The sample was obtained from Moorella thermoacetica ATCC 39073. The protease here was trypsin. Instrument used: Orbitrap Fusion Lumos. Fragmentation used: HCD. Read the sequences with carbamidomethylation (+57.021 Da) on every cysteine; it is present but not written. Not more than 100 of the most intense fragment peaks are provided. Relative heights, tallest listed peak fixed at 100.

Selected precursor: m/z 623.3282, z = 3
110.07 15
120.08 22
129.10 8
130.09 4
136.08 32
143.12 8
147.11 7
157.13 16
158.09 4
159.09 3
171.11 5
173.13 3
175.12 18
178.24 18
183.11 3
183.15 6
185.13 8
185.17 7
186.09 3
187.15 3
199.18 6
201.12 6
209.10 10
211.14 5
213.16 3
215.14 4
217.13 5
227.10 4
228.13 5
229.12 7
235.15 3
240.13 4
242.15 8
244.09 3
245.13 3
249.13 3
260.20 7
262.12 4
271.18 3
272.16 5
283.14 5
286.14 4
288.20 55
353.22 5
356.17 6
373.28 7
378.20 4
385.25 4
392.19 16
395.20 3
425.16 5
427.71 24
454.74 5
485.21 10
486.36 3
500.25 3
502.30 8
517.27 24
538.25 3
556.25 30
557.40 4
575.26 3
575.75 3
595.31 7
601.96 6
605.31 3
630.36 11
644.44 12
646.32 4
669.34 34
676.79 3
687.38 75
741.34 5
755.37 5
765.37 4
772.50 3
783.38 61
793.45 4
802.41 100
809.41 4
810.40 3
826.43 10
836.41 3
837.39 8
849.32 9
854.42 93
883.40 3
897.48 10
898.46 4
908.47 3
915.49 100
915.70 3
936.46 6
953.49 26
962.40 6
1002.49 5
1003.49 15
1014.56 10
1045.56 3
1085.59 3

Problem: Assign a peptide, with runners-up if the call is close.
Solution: AHFEALNAVLDGINDIR
Confidence: confident
Not ruled out: none

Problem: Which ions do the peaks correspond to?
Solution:
110.07  H immonium
120.08  F immonium
143.12  int AV-CO
157.13  int AL-CO
158.09  y1-NH3
171.11  int AV
175.12  y1
185.13  int AL
185.17  int VL-CO
186.09  int NA
201.12  int LD-CO
209.10  b2
213.16  int VL
228.13  int LN
229.12  int LD
271.18  y2-NH3
286.14  int LDG
288.20  y2
356.17  b3
392.19  b7(2+)
427.71  b8(2+)
485.21  b4
500.25  y4-NH3
517.27  y4
556.25  b5
630.36  y5
669.34  b6
687.38  y6
765.37  b7-H2O
783.38  b7
802.41  y7
836.41  b8-H2O
837.39  b8-NH3
854.42  b8
897.48  y8-H2O
898.46  y8-NH3
915.49  y8
936.46  b9-NH3
953.49  b9
1014.56  y9
1085.59  y10

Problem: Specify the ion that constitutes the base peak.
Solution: Ion: y8. m/z: 915.49. Corresponds to the last 8 residues (LDGINDIR), charge 1+.

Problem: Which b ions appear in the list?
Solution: b2, b3, b4, b5, b6, b7, b8 and b9.